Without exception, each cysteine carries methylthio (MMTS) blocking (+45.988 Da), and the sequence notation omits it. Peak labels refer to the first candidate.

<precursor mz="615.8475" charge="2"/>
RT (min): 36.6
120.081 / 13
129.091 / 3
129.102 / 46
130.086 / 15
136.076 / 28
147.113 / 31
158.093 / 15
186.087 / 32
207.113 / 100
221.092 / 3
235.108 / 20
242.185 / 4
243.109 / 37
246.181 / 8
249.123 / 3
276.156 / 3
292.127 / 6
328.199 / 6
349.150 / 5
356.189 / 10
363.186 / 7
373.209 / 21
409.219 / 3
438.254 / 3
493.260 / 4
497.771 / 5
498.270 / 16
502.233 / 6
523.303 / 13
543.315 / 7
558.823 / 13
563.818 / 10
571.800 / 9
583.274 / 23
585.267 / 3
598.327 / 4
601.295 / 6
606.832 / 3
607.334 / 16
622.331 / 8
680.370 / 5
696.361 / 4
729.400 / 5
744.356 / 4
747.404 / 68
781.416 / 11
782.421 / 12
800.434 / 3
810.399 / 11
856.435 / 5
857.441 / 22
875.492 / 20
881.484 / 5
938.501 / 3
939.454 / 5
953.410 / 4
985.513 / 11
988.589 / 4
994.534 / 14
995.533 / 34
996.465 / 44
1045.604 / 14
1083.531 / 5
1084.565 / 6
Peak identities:
120.081: Imm-F
129.102: y1-H2O
130.086: y1-NH3
147.113: y1
158.093: a2
186.087: b2
242.185: int LK
243.109: b3
246.181: y2
328.199: a4
356.189: b4
438.254: y7++
493.260: b9++
502.233: int PFEQ
523.303: y9++
558.823: y10++
601.295: int PFEQV
606.832: precursor-H2O++
607.334: precursor-NH3++
729.400: y6-H2O
747.404: y6
857.441: b8
875.492: y7
985.513: b9
988.589: y8
1045.604: y9
1084.565: b10
Matches:
* NAGLKPFEQVK, probability 0.99
Modified residues: none
Mass error: +2.9 ppm
Matched intensity: 49%
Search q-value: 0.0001
Source protein: Long-chain-fatty-acid--CoA ligase 1 (Acsl1, P18163)
Order taken from the database: P6-E8
Likely also present: AYGENIGYSEK (2+, m/z 615.79): b2 235.108, y2 276.156, b3 292.127, y3 363.186, y5 583.274, y6 696.361, y7 810.399, y9 996.465

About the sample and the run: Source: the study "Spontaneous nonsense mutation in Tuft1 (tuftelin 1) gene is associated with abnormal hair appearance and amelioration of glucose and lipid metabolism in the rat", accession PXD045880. Sample: Rattus norvegicus. The sample: strain: BXH6 recombinant inbred; material: liver; genotype: wild type. The proteins had been digested by trypsin. How were the spectra acquired? On Orbitrap Exploris 480, using HCD.